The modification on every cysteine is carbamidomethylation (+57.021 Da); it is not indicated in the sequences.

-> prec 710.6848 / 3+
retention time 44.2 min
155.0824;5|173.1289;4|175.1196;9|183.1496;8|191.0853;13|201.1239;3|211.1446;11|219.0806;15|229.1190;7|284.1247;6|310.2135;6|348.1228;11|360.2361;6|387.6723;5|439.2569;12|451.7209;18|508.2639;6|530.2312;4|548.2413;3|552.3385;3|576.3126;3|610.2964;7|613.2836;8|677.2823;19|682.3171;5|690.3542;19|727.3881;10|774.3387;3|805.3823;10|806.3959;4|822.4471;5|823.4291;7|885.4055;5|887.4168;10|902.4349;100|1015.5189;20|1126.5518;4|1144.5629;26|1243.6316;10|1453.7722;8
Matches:
1. M[Oxidation]AESLEPLVELPDNSEGKR, probability 0.99
Modified residues: oxidation on M1 | Formula: C89H148N24O34S | Theoretical neutral mass: 2129.0310 Da | Precursor error: +0.7 ppm | Explained intensity: 93% | Bonds covered: 14 of 18 | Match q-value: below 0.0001 | Source protein: PPM-type phosphatase domain-containing protein (FUG_LOCUS472481, A0A4E9EHS7) | Location: 308-326 | Organism: Gibberella zeae | Residues the ladder does not order: M1-A2, S4-L5, S15-E16, G17-K18
Assignments: 175.1196 y1 +R; 360.2361 y3 +GK; 576.3126 y5 +SE; 690.3542 y6 +N; 805.3823 y7 +D; 902.4349 y8 +P; 451.7209 y8++; 1015.5189 y9 +L; 508.2639 y9++; 1144.5629 y10 +E; 1243.6316 y11 +V; 1453.7722 y13 +PL; 727.3881 y13++; 219.0806 b2 +M[Oxidation]A; 348.1228 b3 +E; 548.2413 b5 +SL; 677.2823 b6 +E; 774.3387 b7 +P; 887.4168 b8 +L; 885.4055 y8-NH3; 1126.5518 y10-H2O; 155.0824 b2-CH4SO; 284.1247 b3-CH4SO; 530.2312 b5-H2O; 613.2836 b6-CH4SO; 191.0853 a2; 173.1289 internal SL-CO; 183.1496 internal PL-CO; 201.1239 internal SL; 211.1446 internal PL; 229.1190 internal VE; 310.2135 internal PLV; 439.2569 internal EPLV; 552.3385 internal PLVEL

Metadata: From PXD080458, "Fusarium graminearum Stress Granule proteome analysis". The sample analysed here came from Fusarium graminearum. Sample details: extract: stress granule-enriched fraction. Protease: trypsin. Instrument | Q Exactive.